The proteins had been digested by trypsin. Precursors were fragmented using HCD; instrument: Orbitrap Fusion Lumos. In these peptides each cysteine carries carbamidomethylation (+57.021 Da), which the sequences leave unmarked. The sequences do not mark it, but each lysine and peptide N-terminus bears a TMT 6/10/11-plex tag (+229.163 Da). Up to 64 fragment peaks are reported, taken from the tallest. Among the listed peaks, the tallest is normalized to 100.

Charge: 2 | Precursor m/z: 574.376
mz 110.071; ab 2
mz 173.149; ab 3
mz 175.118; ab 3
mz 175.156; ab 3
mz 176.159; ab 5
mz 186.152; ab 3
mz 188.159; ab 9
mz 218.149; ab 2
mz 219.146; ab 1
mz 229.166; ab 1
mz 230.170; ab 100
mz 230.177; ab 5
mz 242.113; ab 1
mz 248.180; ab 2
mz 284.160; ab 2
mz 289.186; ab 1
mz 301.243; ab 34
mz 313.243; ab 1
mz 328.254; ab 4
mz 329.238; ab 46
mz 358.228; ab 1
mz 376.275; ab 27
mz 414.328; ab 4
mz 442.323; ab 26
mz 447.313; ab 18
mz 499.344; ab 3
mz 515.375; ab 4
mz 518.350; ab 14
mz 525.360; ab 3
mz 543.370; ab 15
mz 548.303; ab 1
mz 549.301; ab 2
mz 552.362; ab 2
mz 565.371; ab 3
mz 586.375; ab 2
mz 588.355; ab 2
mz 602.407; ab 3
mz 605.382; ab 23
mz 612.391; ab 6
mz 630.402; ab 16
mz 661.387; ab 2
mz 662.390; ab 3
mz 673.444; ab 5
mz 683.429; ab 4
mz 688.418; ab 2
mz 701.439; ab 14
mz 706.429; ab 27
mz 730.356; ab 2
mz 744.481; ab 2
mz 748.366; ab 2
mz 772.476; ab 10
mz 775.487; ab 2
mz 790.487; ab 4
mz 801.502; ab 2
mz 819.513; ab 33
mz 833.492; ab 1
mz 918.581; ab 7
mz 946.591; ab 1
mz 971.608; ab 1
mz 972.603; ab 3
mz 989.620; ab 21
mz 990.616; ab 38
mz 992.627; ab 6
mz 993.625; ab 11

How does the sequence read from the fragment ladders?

Precursor: m/z 574.376; charge: 2+; neutral mass: 1146.737 Da.

y-ion series, C-terminus onward, starting at 19.018 (water plus a proton):
y1 376.275: +357.257 = K(+229.16)
y2 447.313: +71.038 = A
y3 518.350: +71.037 = A
y4 605.382: +87.032 = S
y5 706.429: +101.047 = T
y6 819.513: +113.084 = L/I
Difference between MH+ and the last y ion: 328.23 = V with the terminal +229.16

b series, N-terminal residue first, counted from a proton (1.007):
b1 329.238: +328.231 = V with the terminal +229.16
b2 442.323: +113.085 = L/I
b3 543.370: +101.047 = T
b4 630.402: +87.032 = S
b5 701.439: +71.037 = A
b6 772.476: +71.037 = A
Gap from the last b ion to MH+ - H2O: 357.26 = K(+229.16)

The peptide matched here is VLTSAAK; its mass is calculated as 1146.738 Da. The ladders do not distinguish L from I.

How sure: confident
Annotation: 230.170 tag ion, 301.243 a(1), 329.238 b(1), 376.275 y(1), 414.328 a(2), 442.323 b(2), 447.313 y(2), 515.375 a(3), 518.350 y(3), 525.360 b(3)-H2O, 543.370 b(3), 565.371 precursor-H2O²⁺, 588.355 y(4)-NH3, 602.407 a(4), 605.382 y(4), 612.391 b(4)-H2O, 630.402 b(4), 673.444 a(5), 683.429 b(5)-H2O, 688.418 y(5)-H2O, 701.439 b(5), 706.429 y(5), 744.481 a(6), 772.476 b(6), 801.502 y(6)-H2O, 819.513 y(6)